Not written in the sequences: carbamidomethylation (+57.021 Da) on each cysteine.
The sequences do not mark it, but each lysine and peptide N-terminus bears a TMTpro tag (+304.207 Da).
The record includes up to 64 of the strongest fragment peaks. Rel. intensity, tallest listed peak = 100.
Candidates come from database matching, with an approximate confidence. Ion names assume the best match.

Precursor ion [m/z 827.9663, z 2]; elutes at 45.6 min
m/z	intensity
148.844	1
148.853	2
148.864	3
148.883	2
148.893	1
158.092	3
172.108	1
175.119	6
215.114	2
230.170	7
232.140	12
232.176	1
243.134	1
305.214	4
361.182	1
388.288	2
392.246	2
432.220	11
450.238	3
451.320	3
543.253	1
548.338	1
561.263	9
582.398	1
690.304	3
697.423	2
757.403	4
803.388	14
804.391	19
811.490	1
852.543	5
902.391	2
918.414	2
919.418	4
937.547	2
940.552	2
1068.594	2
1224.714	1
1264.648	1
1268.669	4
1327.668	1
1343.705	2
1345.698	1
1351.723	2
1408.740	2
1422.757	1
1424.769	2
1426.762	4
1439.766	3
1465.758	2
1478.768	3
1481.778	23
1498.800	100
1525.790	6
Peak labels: 158.092 -> y(1)-NH3 | 175.119 -> y(1) | 215.114 -> y(2)-NH3 | 232.140 -> y(2) | 305.214 -> whole tag | 361.182 -> y(3) | 432.220 -> y(4) | 543.253 -> y(5)-H2O | 561.263 -> y(5) | 690.304 -> y(6) | 803.388 -> y(7) | 852.543 -> b(2) | 918.414 -> y(8)
Proposed peptide: KDLEEAEGR - confident
Modified residues: only the fixed ones
Chemical formula: C58[13C]14H121N15[15N]4O24
Monoisotopic mass: 1653.9183 Da
Precursor error: -0.1 ppm
Cleavages seen: 8 of 8
Source protein: Delta-1-pyrroline-5-carboxylate synthase (Aldh18a1, Q9Z110)
Position in protein: 409-417
Species: Mus musculus
Residues the ladder does not order: none

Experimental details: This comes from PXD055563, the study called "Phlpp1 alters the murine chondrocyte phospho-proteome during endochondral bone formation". Derived from Mus musculus. Recorded for this sample: material: chondrocytes; extract: total protein (unenriched); fraction: 09. The enzyme used for digestion was trypsin. The instrument used was Orbitrap Fusion Lumos.